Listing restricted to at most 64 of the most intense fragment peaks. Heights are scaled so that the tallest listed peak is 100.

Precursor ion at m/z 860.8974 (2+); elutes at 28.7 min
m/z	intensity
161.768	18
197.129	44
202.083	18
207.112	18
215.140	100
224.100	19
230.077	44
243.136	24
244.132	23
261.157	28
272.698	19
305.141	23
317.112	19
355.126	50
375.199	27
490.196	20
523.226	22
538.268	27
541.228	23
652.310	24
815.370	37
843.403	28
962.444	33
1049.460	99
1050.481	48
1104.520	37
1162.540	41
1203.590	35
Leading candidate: EINDSLSFYNYNNK, 0.99
Theoretical neutral mass: 1719.7740 Da
Explained intensity: 60%
Precursor neutral mass: 1719.780 Da
Order taken from the database: E1-I2, N3-S5, N13-K14
Peak assignments: 202.08 is int(ND-CO), 215.14 is a_2, 230.08 is int(ND), 243.14 is b_2, 244.13 is y_2-NH3, 261.16 is y_2, 317.11 is int(NDS), 375.20 is y_3, 538.27 is y_4, 541.23 is b_5-H2O, 652.31 is y_5, 815.37 is y_6, 962.44 is y_7, 1049.46 is y_8, 1162.54 is y_9

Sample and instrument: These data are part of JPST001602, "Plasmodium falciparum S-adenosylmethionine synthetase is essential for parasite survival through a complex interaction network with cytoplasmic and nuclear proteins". Sample details: organism: Plasmodium falciparum; strain: NF54; extract: streptavidin pull-down of biotinylated proteins; method: nanoLC-MS/MS Orbitrap Exploris 480 DDA positive mode. The protease used was trypsin. The experiment used HCD for fragmentation.